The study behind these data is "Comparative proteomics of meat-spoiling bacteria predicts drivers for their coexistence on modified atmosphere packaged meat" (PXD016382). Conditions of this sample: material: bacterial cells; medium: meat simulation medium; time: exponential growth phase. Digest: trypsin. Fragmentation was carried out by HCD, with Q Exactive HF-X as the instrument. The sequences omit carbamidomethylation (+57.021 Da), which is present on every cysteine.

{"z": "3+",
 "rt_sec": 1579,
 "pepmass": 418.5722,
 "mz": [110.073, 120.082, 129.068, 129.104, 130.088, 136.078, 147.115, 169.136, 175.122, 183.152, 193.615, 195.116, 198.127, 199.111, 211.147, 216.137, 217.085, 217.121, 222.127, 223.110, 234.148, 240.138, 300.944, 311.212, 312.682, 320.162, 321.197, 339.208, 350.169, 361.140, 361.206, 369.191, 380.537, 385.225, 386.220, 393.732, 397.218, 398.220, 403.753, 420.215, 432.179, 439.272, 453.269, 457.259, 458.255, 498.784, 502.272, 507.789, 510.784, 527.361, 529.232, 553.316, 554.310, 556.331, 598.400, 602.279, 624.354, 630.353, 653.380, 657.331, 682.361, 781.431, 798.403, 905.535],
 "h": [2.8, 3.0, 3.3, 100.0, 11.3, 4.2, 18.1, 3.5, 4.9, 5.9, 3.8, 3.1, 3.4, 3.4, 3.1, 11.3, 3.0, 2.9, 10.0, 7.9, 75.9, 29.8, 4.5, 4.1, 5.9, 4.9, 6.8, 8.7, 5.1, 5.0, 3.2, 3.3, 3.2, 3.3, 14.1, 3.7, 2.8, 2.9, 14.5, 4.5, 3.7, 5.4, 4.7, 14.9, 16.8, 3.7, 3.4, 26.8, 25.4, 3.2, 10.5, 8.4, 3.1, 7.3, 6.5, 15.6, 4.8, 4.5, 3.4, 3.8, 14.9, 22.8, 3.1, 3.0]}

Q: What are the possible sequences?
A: (pyro)-QKVERPIADSK (0.99)

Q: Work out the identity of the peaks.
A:
y1-H2O	129.104
y1-NH3	130.088
y1	147.115
int. PI-CO	183.152
int. PI	211.147
y2-H2O	216.137
y2-NH3	217.121
b2-H2O	222.127
b2-NH3	223.110
y2	234.148
b2	240.138
a3	311.212
b5++	312.682
b3-H2O	321.197
b3	339.208
b6++	361.206
y7-NH3++	385.225
y7++	393.732
y4	420.215
b8++	453.269
y8++	458.255
y9-H2O++	498.784
b9-NH3++	502.272
y9++	507.789
b9++	510.784
b5	624.354
y6	630.353
b8	905.535
Probably mixed in: RPGSM(ox)GPVAPNR [z=3] - y1 175.122, y3 386.220, b4 398.220, y4 457.259, y5 556.331, b6 602.279, y6 653.380, b8 798.403